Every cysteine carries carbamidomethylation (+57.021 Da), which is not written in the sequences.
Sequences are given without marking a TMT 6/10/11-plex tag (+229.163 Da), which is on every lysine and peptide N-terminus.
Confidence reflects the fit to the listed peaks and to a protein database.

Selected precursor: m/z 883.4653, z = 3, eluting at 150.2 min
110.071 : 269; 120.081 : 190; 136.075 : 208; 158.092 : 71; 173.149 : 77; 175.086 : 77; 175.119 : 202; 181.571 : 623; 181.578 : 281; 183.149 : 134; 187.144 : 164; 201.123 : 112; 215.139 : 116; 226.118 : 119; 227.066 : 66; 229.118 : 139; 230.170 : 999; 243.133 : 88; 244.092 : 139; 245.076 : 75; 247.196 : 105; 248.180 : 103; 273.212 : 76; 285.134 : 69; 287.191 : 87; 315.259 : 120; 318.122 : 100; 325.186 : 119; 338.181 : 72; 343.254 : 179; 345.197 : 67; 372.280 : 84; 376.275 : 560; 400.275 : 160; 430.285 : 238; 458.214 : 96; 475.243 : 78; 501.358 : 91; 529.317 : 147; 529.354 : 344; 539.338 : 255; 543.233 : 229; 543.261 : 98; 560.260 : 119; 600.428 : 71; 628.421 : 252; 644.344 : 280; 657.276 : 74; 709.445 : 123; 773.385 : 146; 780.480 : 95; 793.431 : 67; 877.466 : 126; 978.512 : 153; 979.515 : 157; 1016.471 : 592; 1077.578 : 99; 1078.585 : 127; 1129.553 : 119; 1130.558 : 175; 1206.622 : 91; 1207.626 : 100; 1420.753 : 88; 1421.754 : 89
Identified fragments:
175.119: y1 +R
338.181: y2 +Y
475.243: y3 +H
877.466: y7
978.512: y8 +T
1077.578: y9 +V
1206.622: y10 +E
1420.753: y12 +TL
287.191: b1 +G
400.275: b2 +I
529.317: b3 +E
644.344: b4 +D
773.385: b5 +E
1016.471: b7 +QD
1129.553: b8 +L
158.092: y1-NH3
458.214: y3-NH3
372.280: a2
110.071: imm(H)
120.081: imm(F)
136.075: imm(Y)
230.170: cleaved tag
979.515: y8 M+1
1078.585: y9 M+1
1207.626: y10 M+1
1421.754: y12 M+1
Best match: GIEDEQDLVTLEVTGVVFHYR
ID confidence: 0.99
Also possible: none close
PTMs: only the fixed ones
Elemental formula: C116[13C]4H187N28[15N]O38
Calculated monoisotopic mass: 2647.3696 Da
Mass error: +1.7 ppm
Matched intensity: 45%
Backbone bonds with an ion: 15 of 20
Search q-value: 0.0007
Taxon: Mus musculus
Precursor neutral mass: 2647.374 Da
Order not shown by the fragments: Q6-D7, T10-L11, G15-F18

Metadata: The sample comes from Mus musculus. Recorded for this sample: strain: C57BL/6J background; material: hippocampus; time: postnatal day 20; extract: total proteome (phospho-enrichment flow-through), high-pH reversed-phase fraction; tmt mix: 5 control and 5 Ndr1/2 double knockout hippocampi; fraction: high-pH fraction 4. Proteolysis was carried out with trypsin. Instrument used: Orbitrap Eclipse. Fragmentation used: HCD.